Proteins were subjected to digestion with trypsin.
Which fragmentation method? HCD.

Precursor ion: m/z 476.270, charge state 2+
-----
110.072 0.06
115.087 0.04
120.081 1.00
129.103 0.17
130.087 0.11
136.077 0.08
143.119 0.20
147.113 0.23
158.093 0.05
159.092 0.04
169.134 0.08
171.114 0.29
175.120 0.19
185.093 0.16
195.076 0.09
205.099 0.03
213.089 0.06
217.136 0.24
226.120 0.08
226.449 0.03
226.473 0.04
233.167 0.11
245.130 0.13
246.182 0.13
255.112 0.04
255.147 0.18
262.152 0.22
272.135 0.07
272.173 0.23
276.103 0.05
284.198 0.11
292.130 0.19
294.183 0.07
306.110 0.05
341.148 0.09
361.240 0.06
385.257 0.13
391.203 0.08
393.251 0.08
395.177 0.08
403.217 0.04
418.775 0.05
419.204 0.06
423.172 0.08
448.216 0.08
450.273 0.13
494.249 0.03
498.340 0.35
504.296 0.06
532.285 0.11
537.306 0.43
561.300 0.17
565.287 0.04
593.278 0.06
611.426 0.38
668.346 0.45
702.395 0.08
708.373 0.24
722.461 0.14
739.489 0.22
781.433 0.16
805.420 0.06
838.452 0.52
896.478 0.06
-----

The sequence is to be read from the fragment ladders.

The precursor at m/z 476.270, charge 2+, has a neutral mass of 950.525 Da.

Here is the y series, read from the C-terminus and starting from water plus a proton (19.018):
y1 147.113: +128.095 = K
y2 246.182: +99.069 = V
y3 393.251: +147.069 = F
y4 450.273: +57.022 = G
y5 537.306: +87.033 = S
y6 668.346: +131.040 = M
y7 781.433: +113.087 = L/I
y8 838.452: +57.019 = G
Interval from the last y ion to the full peptide (MH+): 113.08 = L/I

b series from the N-terminal end, starting value H+ (1.007):
b2 171.114: +170.107 = a gap, perhaps A + V, or G + L/I
b3 284.198: +113.084 = L/I

Peptide match LGLMSGFVK; calc. mass 950.526 Da. These steps cannot tell L from I.

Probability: 99%
Peak labels: 120.081 imm. F; 129.103 y1-H2O; 130.087 y1-NH3; 143.119 a2; 147.113 y1; 171.114 b2; 205.099 GF internal; 246.182 y2; 276.103 MSG internal; 284.198 b3; 292.130 SGF internal; 393.251 y3; 423.172 MSGF internal; 450.273 y4; 537.306 y5; 668.346 y6; 781.433 y7; 838.452 y8